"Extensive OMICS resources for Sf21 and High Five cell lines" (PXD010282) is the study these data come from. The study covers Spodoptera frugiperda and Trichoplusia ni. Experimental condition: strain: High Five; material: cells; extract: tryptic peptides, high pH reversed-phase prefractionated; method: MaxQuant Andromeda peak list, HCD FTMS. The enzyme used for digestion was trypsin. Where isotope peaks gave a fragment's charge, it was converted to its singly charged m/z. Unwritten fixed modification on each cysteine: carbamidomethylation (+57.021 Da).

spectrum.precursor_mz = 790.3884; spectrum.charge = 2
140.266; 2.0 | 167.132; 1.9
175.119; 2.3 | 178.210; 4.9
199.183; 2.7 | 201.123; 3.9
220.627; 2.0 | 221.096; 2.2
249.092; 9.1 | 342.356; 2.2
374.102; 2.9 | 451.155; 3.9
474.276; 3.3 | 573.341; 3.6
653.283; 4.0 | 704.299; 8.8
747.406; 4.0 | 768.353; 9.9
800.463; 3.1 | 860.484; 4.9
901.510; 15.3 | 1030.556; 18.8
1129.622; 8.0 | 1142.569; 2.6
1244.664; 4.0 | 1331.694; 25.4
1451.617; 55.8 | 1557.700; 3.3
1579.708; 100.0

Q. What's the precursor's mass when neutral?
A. The expression (m/z − 1.00728) × 2 evaluates to 1578.762 Da.

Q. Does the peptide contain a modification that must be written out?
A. Modified: yes (oxidation on M1).

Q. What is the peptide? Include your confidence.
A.
* M(+15.99)TSDVETNIVAVER [0.99]

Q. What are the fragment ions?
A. 175.119 (y1), 221.096 (a2), 249.092 (b2), 451.155 (b4), 474.276 (y4), 573.341 (y5), 800.463 (y7), 901.510 (y8), 1030.556 (y9), 1129.622 (y10), 1244.664 (y11), 1331.694 (y12)

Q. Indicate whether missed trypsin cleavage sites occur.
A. No missed cleavages.

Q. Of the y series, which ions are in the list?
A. y1, y4, y5, y7, y8, y9, y10, y11 and y12.

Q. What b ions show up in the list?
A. b2 and b4.

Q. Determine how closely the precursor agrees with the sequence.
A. Since the calculated m/z is 790.3852, the error works out to +4.0 ppm.